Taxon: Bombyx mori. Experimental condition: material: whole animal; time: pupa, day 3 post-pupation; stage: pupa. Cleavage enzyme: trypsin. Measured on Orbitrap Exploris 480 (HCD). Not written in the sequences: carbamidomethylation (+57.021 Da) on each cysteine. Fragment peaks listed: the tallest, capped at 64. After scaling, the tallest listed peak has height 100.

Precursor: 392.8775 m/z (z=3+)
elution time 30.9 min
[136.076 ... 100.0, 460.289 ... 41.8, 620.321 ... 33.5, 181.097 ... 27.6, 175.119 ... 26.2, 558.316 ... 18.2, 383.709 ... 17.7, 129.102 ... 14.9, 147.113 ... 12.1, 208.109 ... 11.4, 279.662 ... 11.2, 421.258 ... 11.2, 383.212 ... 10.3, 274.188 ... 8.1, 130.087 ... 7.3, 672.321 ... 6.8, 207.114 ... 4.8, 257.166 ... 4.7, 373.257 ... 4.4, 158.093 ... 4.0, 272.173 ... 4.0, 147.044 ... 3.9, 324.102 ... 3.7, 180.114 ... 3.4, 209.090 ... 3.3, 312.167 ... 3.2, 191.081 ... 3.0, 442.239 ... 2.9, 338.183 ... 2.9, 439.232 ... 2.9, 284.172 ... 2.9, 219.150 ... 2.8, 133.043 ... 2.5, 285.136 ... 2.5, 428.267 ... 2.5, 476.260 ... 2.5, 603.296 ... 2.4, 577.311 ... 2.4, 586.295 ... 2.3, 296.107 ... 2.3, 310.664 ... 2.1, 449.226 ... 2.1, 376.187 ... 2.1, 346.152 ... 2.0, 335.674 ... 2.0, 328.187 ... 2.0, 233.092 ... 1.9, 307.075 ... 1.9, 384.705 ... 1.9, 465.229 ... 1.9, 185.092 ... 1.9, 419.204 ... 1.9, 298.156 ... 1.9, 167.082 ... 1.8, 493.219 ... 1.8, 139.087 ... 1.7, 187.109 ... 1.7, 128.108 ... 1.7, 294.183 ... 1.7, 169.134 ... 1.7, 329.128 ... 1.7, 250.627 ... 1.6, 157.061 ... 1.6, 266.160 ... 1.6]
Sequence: KWIYSTNHK
Confidence: highly likely
Modifications: none | Elemental formula: C55H81N15O14 | Explained intensity: 32% | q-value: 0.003 | Precursor neutral mass: 1175.611 Da | Stretches of unproven order: K1-W2, S5-N7
Labelled peaks: imm(Y) at 136.076, y1-H2O at 129.102, y1 at 147.113, y1-NH3 at 130.087, b2++ at 158.093, y2 at 284.172, y5-NH3++ at 285.136, b3 at 428.267, y5 at 586.295, b2-NH3 at 298.156, y2-H2O at 266.160